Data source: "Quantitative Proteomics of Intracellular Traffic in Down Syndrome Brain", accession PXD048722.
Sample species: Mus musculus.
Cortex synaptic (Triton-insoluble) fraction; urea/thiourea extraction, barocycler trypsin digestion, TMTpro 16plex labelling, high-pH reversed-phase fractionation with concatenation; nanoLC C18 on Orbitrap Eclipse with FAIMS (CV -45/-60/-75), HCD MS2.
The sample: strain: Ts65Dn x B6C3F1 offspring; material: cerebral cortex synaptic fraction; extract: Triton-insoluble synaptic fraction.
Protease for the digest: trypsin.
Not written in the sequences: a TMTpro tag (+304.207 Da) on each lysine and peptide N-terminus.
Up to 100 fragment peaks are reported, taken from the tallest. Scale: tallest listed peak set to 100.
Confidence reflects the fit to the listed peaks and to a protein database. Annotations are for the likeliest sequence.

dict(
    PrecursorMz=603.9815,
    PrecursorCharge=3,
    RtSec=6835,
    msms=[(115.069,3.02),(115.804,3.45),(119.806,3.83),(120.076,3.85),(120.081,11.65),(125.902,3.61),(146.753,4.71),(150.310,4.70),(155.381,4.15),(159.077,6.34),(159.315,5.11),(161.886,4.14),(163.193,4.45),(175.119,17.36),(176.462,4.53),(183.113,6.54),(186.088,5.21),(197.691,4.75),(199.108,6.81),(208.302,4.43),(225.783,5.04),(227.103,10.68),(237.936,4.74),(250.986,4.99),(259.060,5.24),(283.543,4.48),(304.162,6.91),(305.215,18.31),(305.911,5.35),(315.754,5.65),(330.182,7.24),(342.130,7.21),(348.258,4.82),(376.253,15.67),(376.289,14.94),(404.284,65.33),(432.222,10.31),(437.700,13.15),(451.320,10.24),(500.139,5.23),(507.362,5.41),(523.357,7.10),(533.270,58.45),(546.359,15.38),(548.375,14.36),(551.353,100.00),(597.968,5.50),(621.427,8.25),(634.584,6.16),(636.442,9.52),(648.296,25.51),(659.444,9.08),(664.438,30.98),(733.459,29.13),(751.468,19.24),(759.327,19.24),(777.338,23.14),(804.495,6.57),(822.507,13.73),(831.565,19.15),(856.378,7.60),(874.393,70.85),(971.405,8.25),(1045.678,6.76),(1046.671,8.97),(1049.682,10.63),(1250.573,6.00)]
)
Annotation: y1 +R (175.119); y2 +E (304.162); y4 +GA (432.222); y5 +T (533.270); y6 +D (648.296); y7 +E (777.338); y8 +P (874.393); y8^2+ (437.700); b1 +V (404.284); b2 +F (551.353); b3 +I (664.438); b4 +S (751.468); b5 +A (822.507); y7-18 (759.327); y8-18 (856.378); y9-17 (971.405); b4-18 (733.459); b5-18 (804.495); a1 (376.289); a2 (523.357); a3 (636.442); internal-SA (159.077); internal-AN (186.088); internal-PE-28 (199.108); internal-PE (227.103); internal-PED (342.130); Imm-F (120.081); cleaved tag (305.215)
Possible sequences:
* VFISANPEDTGAER, probability 0.99
Calculated mass: 1808.9229 Da; Precursor error: -0.1 ppm; Matched intensity: 71%; Bond coverage: 12 of 13; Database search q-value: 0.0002; Protein: NACHT and WD repeat domain-containing protein 2 (Nwd2, Q6P5U7); Location: 43-56; Precursor neutral mass: 1808.923 Da; Order taken from the database: G11-A12